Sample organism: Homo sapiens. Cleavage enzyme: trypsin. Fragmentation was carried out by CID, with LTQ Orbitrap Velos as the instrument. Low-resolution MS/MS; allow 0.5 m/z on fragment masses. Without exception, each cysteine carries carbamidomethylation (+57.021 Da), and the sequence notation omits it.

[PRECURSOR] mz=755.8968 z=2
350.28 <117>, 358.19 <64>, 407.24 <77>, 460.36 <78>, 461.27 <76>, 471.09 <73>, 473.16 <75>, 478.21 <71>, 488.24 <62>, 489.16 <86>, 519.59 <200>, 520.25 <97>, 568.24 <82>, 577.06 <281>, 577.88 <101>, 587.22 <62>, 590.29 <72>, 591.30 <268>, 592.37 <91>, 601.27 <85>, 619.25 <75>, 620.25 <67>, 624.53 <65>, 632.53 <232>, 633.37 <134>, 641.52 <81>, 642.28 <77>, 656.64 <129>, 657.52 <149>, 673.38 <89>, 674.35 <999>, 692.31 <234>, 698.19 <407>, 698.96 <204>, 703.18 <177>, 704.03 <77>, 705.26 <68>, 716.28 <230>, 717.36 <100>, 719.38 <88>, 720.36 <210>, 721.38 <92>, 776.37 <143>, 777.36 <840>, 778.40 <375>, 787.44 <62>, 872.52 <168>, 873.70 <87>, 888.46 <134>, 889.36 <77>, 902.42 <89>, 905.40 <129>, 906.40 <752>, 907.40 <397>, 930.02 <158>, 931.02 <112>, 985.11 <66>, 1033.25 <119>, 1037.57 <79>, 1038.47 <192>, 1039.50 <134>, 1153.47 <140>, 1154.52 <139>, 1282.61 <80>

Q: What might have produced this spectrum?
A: DLEDK(+4)EGEIQAGAK(+4) (confidence 99%)

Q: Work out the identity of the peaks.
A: 777.36 is y8, 906.40 is y9, 698.19 is y13^2, 907.40 is y9 iso1, 778.40 is y8 iso1, 591.30 is y6, 716.28 is b6-H2O, 720.36 is y7, 1038.47 is y10, 1153.47 is y11, 1039.50 is y10 iso1, 350.28 is y4, 717.36 is b6-H2O iso1, 721.38 is y7 iso1, 592.37 is y6 iso1, 902.42 is b8-H2O, 1282.61 is y12, 460.36 is y5-H2O, 473.16 is b4, 478.21 is y5, 358.19 is b3, 587.22 is b5-H2O